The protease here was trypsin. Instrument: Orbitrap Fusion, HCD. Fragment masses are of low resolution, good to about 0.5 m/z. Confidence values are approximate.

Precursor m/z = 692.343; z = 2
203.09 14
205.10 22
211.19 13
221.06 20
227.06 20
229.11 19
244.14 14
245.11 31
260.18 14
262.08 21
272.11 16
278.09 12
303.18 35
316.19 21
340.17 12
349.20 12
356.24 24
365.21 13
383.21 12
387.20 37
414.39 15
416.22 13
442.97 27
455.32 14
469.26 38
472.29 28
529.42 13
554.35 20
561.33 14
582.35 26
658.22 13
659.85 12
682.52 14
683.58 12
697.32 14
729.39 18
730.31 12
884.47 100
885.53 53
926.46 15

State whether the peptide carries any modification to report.
Nope.

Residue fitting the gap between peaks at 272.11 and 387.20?
The gap comes to 115.09. The residue that fits is aspartate (D), residue mass 115.03.

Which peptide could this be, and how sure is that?
AAEDLPEELIFH
Match confidence: high

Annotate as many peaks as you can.
244.14 a3
272.11 b3
303.18 y2
387.20 b4
416.22 y3
442.97 y7²⁺
472.29 a5
529.42 y4
658.22 y5
884.47 y7
885.53 y7 M+1

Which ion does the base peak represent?
The signal at m/z 884.47 corresponds to y7, namely the last 7 residues (PEELIFH), charge 1+.

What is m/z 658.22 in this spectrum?
m/z 658.22 = y5; the last 5 residues (ELIFH), charge 1+.

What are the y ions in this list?
y2, y3, y4, y5 and y7.